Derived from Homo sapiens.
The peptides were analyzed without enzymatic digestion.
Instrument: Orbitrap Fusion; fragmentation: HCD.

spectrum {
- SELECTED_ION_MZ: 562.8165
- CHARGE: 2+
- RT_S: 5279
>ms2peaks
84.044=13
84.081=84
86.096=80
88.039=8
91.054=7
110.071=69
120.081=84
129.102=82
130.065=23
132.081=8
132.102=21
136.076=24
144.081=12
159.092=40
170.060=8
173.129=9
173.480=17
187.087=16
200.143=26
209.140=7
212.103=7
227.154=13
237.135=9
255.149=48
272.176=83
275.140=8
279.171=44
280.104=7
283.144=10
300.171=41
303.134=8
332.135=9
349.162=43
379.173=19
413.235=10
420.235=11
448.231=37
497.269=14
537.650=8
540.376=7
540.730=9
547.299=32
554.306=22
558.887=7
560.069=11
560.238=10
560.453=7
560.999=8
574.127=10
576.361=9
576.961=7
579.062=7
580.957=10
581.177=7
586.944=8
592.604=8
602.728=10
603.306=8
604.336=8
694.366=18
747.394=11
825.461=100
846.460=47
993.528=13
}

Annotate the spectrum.
ion	m/z
y1	132.102
y2	279.171
y7	825.461
y7++	413.235
b2	300.171
b6	747.394
b7	846.460
b8	993.528
b8++	497.269
a2	272.176
prec-NH3++	554.306
int(HV-CO)	209.140
int(PN)	212.103
int(HV)	237.135
int(PNH)	349.162
int(PNHV)	448.231
int(PNHVV)	547.299
int(PNHVVF)	694.366
Imm-L/I	86.096
Imm-H	110.071
Imm-F	120.081
Imm-W	159.092

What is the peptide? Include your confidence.
* WLPNHVVFL (confidence 0.95)

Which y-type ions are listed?
y1, y2 and y7.

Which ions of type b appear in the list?
b2, b6, b7 and b8.